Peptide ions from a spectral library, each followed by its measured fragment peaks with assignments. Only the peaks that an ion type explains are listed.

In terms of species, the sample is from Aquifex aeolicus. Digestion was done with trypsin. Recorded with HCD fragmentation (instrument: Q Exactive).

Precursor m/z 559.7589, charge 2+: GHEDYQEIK
167.093 351 a2
195.088 999 b2
260.197 268 y2
531.252 249 y8++
795.388 327 y6
859.329 384 b7
924.436 376 y7
ID confidence: near certain